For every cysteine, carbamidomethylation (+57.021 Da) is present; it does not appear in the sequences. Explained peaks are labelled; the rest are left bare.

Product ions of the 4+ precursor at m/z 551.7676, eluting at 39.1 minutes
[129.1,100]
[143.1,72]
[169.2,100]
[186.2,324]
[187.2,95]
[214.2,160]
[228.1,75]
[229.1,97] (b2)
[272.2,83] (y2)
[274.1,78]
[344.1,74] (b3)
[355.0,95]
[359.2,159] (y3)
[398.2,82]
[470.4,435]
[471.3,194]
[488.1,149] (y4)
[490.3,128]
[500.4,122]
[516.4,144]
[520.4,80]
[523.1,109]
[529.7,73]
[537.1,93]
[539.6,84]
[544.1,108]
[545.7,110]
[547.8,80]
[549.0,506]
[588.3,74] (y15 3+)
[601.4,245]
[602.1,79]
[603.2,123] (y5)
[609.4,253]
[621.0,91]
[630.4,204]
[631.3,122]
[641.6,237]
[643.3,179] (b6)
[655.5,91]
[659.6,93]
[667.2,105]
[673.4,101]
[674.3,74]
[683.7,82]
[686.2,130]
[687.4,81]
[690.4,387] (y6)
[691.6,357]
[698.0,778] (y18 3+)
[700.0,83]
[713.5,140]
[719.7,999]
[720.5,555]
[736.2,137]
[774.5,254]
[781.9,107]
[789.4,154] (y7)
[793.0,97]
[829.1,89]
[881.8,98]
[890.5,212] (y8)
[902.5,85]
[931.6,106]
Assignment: IDDVSLKNYHETVSDESPR
Confidence: 99%
Lower-ranked matches: none
PTMs: none
Calculated mass: 2203.0393 Da
Precursor error: +0.9 ppm
Neutral mass: 2203.041 Da
Residues whose order the peaks leave open: S5-L6, K7-E11, P18-R19

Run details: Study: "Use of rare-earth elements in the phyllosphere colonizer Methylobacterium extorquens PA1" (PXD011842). This one is from Methylorubrum extorquens PA1. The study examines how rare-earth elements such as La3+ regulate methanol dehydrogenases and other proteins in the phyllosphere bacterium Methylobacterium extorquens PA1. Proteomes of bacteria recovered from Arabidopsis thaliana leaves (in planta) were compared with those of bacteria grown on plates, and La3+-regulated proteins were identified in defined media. Experimental condition: strain: PA1; material: bacterial cells; setting: in planta (Arabidopsis thaliana phyllosphere). Cleaved with trypsin. Setup: Orbitrap Fusion, HCD. Fragments were measured at unit resolution, so match them within 0.5 m/z.